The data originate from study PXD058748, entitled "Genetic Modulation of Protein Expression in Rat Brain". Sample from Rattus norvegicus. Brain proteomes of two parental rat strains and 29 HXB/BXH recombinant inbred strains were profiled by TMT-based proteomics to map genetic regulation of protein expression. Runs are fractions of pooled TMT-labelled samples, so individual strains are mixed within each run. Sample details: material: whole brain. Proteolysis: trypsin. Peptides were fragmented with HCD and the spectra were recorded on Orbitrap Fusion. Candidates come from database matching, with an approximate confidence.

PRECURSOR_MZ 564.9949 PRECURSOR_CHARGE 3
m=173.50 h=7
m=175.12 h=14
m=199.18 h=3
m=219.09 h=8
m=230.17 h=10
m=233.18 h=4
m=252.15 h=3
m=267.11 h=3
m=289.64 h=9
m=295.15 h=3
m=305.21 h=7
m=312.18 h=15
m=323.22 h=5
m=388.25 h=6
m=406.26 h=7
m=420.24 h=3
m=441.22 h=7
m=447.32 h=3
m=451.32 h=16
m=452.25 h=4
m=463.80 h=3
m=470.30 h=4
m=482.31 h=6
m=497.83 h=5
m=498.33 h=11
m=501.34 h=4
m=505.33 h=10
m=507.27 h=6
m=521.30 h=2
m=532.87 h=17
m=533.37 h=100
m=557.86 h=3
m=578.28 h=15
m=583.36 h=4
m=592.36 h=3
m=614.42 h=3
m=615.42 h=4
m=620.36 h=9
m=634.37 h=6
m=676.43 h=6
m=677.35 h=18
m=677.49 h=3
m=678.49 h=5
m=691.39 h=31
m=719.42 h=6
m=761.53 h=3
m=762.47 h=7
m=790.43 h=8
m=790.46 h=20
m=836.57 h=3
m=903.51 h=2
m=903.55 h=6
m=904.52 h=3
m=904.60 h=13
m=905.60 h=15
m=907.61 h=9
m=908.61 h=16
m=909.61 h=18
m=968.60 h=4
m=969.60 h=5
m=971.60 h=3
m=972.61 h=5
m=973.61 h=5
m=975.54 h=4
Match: [TMTpro]-TVEGVLIVHEHR - secure
Chemical formula: C69[13C]7H126N20[15N]2O21
Calculated monoisotopic mass: 1691.9643 Da
Backbone bonds with an ion: 11 of 11
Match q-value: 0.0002
Species: Rattus norvegicus
Order taken from the database: none
Peak labels: y1 175.12, y2 312.18, y3 441.22, y4 578.28, y4²⁺ 289.64, y5 677.35, y6 790.43, y7 903.51, b1 406.26, b2 505.33, b3 634.37, b4 691.39, b5 790.46, b6 903.55, y2-NH3 295.15, y9-H2O²⁺ 521.30, a5 762.47, intact tag 305.21